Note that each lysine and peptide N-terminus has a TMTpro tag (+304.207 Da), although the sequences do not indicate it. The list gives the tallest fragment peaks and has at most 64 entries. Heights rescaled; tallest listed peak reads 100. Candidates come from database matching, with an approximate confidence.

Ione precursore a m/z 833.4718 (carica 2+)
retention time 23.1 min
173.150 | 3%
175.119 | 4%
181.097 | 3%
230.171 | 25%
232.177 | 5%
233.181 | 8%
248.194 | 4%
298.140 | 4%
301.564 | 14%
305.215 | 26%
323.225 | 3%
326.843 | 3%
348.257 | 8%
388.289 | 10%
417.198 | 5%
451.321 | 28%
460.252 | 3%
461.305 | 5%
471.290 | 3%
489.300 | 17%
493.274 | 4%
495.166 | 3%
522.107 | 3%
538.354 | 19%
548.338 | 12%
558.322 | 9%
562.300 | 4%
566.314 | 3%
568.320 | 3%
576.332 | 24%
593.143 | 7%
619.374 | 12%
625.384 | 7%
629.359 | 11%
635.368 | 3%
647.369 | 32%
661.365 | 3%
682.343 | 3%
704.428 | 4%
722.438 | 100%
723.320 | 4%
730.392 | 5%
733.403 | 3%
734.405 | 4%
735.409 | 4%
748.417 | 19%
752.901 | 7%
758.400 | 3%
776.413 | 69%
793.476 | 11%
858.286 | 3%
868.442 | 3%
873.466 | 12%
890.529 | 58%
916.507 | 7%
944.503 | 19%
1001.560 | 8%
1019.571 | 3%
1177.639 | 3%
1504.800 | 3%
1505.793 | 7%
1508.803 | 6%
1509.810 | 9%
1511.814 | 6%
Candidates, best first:
#1 PSSAEPAPSSK (confident, 99%)
Elemental formula: C60[13C]14H122N14[15N]4O24
Matched intensity: 73%
Bond coverage: 9 of 10
From protein: Brain acid soluble protein 1 (Basp1, Q91XV3)
Observed mass: 1664.929 Da
Stretches of unproven order: P1-S2
Identified fragments: 451.321 [y1] | 538.354 [y2] | 625.384 [y3] | 722.438 [y4] | 793.476 [y5] | 890.529 [y6] | 1019.571 [y7] | 1177.639 [y9] | 489.300 [b2] | 576.332 [b3] | 647.369 [b4] | 776.413 [b5] | 873.466 [b6] | 944.503 [b7] | 704.428 [y4-H2O] | 1001.560 [y7-H2O] | 471.290 [b2-H2O] | 558.322 [b3-H2O] | 629.359 [b4-H2O] | 758.400 [b5-H2O] | 461.305 [a2] | 548.338 [a3] | 619.374 [a4] | 748.417 [a5] | 916.507 [a7] | 298.140 [internal AEP] | 305.215 [tag ion]

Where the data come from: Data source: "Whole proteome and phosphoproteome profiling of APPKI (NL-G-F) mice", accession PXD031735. Species sampled: Mus musculus. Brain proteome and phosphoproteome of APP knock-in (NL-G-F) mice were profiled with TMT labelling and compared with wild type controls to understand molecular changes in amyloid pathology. Recorded for this sample: material: brain. The digest was prepared with trypsin. These are HCD spectra acquired on Q Exactive HF.